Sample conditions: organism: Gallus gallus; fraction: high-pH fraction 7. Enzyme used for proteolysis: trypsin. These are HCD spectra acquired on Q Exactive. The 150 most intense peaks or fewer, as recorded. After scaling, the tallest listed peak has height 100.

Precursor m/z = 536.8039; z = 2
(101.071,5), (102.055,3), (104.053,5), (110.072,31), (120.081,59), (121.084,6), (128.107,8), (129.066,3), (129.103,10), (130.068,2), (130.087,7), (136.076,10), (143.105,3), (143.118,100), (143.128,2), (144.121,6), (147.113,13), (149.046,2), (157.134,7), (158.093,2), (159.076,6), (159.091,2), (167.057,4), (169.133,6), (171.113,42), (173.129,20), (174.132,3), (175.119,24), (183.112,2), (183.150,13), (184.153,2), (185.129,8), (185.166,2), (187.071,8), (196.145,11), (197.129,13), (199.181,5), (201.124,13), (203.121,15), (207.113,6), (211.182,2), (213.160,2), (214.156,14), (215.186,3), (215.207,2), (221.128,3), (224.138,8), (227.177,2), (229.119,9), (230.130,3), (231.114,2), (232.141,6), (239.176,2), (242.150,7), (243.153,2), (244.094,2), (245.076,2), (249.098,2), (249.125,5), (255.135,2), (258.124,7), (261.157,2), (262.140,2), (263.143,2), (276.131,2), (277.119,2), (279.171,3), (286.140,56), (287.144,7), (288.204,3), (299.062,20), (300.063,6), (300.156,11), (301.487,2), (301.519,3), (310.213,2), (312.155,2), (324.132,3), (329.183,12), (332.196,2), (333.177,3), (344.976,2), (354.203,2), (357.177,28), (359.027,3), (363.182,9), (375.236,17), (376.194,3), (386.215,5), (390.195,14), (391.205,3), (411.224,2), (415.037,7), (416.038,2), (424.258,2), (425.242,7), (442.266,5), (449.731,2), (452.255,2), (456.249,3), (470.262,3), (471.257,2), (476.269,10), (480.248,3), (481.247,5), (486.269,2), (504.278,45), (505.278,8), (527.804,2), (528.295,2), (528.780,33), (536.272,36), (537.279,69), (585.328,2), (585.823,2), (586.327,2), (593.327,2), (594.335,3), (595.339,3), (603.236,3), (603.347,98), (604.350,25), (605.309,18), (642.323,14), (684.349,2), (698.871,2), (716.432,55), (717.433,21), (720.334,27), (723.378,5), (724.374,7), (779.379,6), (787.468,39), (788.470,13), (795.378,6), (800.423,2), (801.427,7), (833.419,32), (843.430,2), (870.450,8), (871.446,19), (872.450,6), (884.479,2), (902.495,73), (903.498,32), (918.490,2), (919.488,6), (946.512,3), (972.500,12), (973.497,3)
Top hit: GLDALVESIR
Certainty: 0.99
Modified residues: none; Formula: C46H81N13O16; Precursor mass error: +0.8 ppm; Intensity explained: 50%; Bond coverage: 8 of 9; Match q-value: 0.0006
Assignments: 102.055 -> Imm-E | 143.118 -> a2 | 144.121 -> a2 isotope | 157.134 -> internal AL-CO | 158.093 -> y1-NH3 | 159.076 -> internal DA-CO | 171.113 -> b2 | 173.129 -> internal SI-CO | 174.132 -> internal SI-CO isotope | 175.119 -> y1 | 183.112 -> internal SI-H2O | 185.129 -> internal AL | 185.166 -> internal LV-CO | 187.071 -> internal DA | 201.124 -> internal SI | 213.160 -> internal LV | 229.119 -> internal LD | 286.140 -> b3 | 287.144 -> b3 isotope | 288.204 -> y2 | 300.156 -> internal LDA | 329.183 -> a4 | 357.177 -> b4 | 375.236 -> y3 | 442.266 -> a5 | 452.255 -> b5-H2O | 470.262 -> b5 | 486.269 -> y4-H2O | 504.278 -> y4 | 505.278 -> y4 isotope | 527.804 -> parent-H2O++ | 528.295 -> parent-NH3++ | 603.347 -> y5 | 604.350 -> y5 isotope | 716.432 -> y6 | 717.433 -> y6 isotope | 787.468 -> y7 | 788.470 -> y7 isotope | 884.479 -> y8-H2O | 902.495 -> y8 | 903.498 -> y8 isotope